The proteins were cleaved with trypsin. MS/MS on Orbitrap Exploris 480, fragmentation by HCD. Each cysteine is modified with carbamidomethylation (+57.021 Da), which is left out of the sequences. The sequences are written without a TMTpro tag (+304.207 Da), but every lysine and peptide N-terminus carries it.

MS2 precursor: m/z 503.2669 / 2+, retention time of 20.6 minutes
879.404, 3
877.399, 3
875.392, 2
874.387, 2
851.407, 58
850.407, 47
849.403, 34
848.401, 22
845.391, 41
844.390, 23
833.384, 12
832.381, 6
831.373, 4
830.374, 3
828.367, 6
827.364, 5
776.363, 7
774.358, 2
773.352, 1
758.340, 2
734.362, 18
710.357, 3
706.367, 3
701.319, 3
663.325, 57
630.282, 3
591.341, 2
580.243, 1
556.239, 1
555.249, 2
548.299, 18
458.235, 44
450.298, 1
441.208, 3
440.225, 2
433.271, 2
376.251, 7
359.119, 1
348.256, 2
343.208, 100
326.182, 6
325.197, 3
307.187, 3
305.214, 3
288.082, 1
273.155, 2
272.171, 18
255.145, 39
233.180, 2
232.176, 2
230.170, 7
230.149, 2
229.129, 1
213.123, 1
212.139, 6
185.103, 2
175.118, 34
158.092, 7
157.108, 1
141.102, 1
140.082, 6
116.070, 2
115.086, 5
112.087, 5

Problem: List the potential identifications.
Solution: AGDDAPR (0.99)

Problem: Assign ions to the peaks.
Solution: 175.118: y1, 272.171: y2, 343.208: y3, 458.235: y4, 630.282: y6, 376.251: b1, 433.271: b2, 548.299: b3, 663.325: b4, 734.362: b5, 157.108: y1-H2O, 158.092: y1-NH3, 255.145: y2-NH3, 325.197: y3-H2O, 326.182: y3-NH3, 440.225: y4-H2O, 441.208: y4-NH3, 555.249: y5-H2O, 556.239: y5-NH3, 348.256: a1, 706.367: a5, 288.082: internal GDD, 359.119: internal GDDA, 112.087: R-NH3 immonium, 305.214: cleaved tag

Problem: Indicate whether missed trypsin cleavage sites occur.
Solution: No missed sites.

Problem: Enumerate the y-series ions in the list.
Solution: y1, y2, y3, y4 and y6.